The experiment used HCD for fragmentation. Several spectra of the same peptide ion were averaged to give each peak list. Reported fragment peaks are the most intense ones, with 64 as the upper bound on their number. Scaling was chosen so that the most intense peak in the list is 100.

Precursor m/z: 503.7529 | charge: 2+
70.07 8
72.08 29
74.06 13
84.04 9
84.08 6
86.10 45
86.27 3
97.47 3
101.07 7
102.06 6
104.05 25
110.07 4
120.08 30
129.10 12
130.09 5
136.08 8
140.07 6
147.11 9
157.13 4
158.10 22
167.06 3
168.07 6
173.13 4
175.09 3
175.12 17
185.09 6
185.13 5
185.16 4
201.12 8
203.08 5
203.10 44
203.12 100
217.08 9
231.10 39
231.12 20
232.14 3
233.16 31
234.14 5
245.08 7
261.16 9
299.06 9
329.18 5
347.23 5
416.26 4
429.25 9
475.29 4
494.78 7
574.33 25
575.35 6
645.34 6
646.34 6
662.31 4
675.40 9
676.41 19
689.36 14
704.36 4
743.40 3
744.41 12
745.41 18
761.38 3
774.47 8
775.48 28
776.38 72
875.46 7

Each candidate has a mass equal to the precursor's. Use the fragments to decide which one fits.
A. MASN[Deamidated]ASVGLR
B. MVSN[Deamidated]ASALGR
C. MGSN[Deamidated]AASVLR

B - MVSN[Deamidated]ASALGR. How many b and y ions match? 3 for A, 8 for B and 2 for C.

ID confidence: 99%
Fragment assignments:
| m/z | ion |
|---|---|
| 72.08 | imm(V) |
| 86.10 | imm(L/I) |
| 104.05 | imm(M) |
| 157.13 | internal AL-CO |
| 175.12 | y(1) |
| 185.13 | internal AL |
| 203.12 | a(2) |
| 231.12 | b(2) |
| 232.14 | y(2) |
| 329.18 | internal SALG |
| 416.26 | y(4) |
| 574.33 | y(6) |
| 689.36 | y(7) |
| 776.38 | y(8) |
| 875.46 | y(9) |